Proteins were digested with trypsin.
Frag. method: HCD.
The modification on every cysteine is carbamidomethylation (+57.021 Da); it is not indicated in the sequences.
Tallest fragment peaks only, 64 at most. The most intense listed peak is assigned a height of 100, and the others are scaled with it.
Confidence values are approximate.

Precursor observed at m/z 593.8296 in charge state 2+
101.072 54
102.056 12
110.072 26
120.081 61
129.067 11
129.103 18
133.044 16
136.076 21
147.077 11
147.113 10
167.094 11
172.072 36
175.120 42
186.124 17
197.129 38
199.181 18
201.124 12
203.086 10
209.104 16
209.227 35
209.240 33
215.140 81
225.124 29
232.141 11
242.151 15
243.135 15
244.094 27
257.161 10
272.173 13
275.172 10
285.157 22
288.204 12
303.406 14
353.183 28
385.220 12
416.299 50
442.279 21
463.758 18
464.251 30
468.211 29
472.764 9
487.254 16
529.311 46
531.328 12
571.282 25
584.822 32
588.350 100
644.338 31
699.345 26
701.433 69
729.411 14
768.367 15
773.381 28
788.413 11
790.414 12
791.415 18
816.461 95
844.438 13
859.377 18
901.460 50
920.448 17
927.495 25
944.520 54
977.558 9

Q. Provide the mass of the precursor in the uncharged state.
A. By the relation M = (m/z − 1.00728) × 2, M is 1185.645 Da.

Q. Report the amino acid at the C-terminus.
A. Arginine [R].

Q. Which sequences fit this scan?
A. ELQDLGDKLR (99%)

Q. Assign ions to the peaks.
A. y1 (175.12), y2 (288.20), y3 (416.30), y4 (531.33), y5 (588.35), y6 (701.43), y7 (816.46), y8 (944.52), y8++ (472.76), y9++ (529.31), b2 (243.14), y8-NH3 (927.50), y8-H2O++ (463.76), y8-NH3++ (464.25), b2-H2O (225.12), b3-H2O (353.18), b4-H2O (468.21), a1 (102.06), a2 (215.14), precursor-H2O++ (584.82), LQ internal (242.15), QD internal (244.09), Q immonium (101.07)